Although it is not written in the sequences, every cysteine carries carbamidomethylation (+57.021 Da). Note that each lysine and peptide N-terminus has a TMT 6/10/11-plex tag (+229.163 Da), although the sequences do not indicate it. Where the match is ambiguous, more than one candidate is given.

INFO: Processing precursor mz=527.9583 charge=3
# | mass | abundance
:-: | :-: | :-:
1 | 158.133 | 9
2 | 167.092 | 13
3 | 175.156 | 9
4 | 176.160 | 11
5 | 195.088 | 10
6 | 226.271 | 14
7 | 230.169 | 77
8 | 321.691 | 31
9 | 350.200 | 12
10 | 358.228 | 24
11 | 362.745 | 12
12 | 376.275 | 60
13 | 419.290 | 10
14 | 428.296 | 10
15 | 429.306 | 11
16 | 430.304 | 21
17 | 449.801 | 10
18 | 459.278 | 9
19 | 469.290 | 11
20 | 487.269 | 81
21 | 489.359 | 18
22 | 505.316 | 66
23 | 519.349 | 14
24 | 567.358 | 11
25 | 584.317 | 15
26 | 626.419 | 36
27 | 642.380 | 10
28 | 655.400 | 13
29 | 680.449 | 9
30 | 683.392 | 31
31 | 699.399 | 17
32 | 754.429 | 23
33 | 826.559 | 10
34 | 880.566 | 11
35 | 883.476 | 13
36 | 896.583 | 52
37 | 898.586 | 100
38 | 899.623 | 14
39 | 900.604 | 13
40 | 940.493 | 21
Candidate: QEPVAEGHEK
Confidence: high
Modifications: only the fixed ones | Monoisotopic mass: 1580.8564 Da | Error: -2.1 ppm | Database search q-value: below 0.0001 | Order not fixed by the main ion series: none
Peak identities: {"GH-CO internal": 167.092, "GH internal": 195.088, "cleaved tag": 230.169, "y3²⁺": 321.691, "y4²⁺": 350.200, "b1": 358.228, "y1": 376.275, "a2": 459.278, "b2": 487.269, "y2": 505.316, "b3": 584.317, "y3": 642.380, "a4": 655.400, "b4": 683.392, "y4": 699.399, "b5": 754.429, "b6": 883.476, "b7": 940.493}

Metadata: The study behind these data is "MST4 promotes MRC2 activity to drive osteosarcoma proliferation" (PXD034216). The origin of the sample is Homo sapiens. Sample details: strain: SaOS-2; material: osteosarcoma cells; tmt mix: MST4 overexpression and empty vector control, three replicates each. Protease: trypsin. How were the spectra acquired? On Orbitrap Fusion, using HCD.